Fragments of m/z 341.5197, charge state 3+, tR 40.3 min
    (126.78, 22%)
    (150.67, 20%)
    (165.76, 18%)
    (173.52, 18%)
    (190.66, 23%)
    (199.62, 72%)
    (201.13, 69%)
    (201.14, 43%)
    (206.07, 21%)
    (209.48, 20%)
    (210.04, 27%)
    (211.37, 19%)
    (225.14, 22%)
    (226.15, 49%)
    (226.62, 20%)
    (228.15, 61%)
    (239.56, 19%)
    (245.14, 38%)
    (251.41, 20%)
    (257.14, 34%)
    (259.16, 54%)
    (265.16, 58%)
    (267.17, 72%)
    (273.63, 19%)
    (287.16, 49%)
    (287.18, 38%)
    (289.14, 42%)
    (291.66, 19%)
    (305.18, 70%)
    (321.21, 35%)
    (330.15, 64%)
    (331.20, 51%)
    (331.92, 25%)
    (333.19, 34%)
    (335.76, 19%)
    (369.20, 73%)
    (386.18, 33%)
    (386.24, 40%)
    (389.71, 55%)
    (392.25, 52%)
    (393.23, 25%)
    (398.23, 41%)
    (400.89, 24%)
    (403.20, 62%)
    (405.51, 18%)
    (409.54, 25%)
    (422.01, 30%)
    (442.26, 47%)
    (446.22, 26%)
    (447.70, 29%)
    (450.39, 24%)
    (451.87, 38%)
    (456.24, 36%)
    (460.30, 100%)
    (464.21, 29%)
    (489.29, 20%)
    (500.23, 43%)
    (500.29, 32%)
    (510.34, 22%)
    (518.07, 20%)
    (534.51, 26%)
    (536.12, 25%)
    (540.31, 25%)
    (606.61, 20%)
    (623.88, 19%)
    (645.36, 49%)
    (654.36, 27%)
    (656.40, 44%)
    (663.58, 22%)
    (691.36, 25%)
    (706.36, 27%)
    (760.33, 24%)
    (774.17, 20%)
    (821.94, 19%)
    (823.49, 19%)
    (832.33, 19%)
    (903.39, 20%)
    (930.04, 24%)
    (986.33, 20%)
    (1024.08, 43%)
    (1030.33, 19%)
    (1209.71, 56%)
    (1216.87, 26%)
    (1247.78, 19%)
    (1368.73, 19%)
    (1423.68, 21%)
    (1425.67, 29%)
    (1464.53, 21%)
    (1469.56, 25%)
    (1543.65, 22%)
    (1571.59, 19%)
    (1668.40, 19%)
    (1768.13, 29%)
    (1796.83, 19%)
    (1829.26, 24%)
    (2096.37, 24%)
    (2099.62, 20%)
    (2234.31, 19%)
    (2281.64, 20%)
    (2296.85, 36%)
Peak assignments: -
Assignment: no reliable match

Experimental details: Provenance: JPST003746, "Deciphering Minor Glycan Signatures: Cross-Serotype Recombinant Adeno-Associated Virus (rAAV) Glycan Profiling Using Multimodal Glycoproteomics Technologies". Sample details: organism: adeno-associated virus (recombinant vector); strain: AAV serotype 9; material: purified recombinant AAV vector preparation. Proteins were cut into peptides with Asp-N. The data come from timsTOF fleX MALDI-2.